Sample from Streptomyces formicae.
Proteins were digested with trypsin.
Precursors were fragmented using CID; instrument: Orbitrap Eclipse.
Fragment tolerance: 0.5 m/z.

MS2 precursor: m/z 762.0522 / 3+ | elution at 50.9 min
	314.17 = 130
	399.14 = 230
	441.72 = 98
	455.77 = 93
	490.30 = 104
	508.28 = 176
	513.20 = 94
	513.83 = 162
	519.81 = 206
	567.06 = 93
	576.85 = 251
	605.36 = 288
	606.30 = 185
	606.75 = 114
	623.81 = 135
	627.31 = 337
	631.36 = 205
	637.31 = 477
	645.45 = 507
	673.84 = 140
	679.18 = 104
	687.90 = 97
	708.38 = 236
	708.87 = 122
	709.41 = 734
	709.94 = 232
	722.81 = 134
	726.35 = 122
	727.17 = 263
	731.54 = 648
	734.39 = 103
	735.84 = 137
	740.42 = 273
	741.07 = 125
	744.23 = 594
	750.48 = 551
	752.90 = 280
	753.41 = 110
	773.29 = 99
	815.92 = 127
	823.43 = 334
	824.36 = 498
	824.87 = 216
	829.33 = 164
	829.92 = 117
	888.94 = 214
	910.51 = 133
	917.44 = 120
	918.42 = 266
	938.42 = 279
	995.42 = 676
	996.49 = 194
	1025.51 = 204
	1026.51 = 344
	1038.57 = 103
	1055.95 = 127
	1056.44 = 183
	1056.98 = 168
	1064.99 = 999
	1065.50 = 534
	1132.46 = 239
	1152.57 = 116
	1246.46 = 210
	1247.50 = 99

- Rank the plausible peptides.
  (+304.21)-QGHIGIQNHGDADEVSFR
Posterior probability: 0.99

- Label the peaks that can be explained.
  314.17 b3++
455.77 b6++
490.30 b2
508.28 y4
519.81 b7++
567.06 y10++
576.85 b8++
623.81 y11++
627.31 b3
637.31 y5
645.45 b9++
673.84 b10++
687.90 y12++
731.54 b11++
740.42 b4
744.23 y13++
823.43 y7
824.36 b13++
829.33 y15++
888.94 b14++ or y16-H2O++
910.51 b6
938.42 y8
995.42 y9
996.49 y9 13C
1038.57 b7
1132.46 y10
1152.57 b8
1246.46 y11
1247.50 y11 13C